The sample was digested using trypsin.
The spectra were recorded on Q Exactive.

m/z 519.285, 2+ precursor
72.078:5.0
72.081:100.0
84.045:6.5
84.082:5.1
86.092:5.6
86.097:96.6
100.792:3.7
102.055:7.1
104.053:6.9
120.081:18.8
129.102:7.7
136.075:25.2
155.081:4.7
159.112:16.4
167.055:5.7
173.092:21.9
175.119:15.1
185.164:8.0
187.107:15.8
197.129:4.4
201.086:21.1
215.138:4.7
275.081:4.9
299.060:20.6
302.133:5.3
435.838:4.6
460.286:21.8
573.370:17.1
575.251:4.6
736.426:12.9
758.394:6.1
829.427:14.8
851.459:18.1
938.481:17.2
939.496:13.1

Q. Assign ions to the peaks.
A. Imm-V = 72.08 | Imm-L/I = 86.10 | Imm-Y = 136.08 | internal AT-H2O = 155.08 | a2 = 159.11 | internal AT = 173.09 | y1 = 175.12 | b2 = 187.11 | internal TL-H2O = 197.13 | internal TL = 215.14 | b3 = 302.13 | y4 = 460.29 | y5 = 573.37 | y6 = 736.43 | y7 = 851.46

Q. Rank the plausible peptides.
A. VSDYIATLR
Certainty: near certain
Next best: -

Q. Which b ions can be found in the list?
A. b2 and b3.

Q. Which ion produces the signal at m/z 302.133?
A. Ion: b3. m/z: 302.133. Corresponds to the first 3 residues (VSD), charge 1+.